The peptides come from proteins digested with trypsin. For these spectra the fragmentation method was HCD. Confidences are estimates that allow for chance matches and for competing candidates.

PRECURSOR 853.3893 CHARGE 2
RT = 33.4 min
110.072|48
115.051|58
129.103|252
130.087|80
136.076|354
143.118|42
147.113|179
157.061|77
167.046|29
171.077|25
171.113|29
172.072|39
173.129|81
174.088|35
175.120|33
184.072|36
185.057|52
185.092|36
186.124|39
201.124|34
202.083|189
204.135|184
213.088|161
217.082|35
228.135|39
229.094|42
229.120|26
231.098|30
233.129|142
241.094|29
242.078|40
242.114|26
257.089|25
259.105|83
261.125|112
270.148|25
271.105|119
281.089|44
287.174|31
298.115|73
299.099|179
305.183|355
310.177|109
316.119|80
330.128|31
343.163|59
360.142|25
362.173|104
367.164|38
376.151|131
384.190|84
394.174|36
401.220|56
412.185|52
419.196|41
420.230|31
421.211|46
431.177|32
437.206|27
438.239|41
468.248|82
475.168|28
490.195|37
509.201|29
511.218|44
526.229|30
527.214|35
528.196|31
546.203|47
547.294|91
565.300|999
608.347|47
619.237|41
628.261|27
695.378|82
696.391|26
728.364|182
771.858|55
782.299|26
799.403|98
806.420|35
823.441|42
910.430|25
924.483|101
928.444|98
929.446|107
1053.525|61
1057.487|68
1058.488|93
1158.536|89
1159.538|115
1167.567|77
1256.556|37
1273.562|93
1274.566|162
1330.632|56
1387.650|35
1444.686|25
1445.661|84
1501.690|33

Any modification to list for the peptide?
No, none.

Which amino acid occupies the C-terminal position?
K = lysine.

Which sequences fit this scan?
YPDYNETQSGLQYK (confidence 0.99)

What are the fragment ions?
* 136.076 = imm. Y
* 129.103 = y1-H2O
* 147.113 = y1
* 233.129 = a2
* 376.151 = b3
* 261.125 = b2
* 310.177 = y2
* 924.483 = y8
* 1445.661 = y12
* 695.378 = y6
* 130.087 = y1-NH3
* 1167.567 = y10
* 1053.525 = y9
* 1330.632 = y11
* 771.858 = y13²⁺
* 608.347 = y5
* 421.211 = y3-NH3
* 823.441 = y7
* 438.239 = y3
* 619.237 = internal-PDYNE
* 490.195 = internal-PDYN
* 782.299 = b6

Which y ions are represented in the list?
y1, y2, y3, y5, y6, y7, y8, y9, y10, y11, y12 and y13.

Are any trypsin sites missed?
Zero missed sites.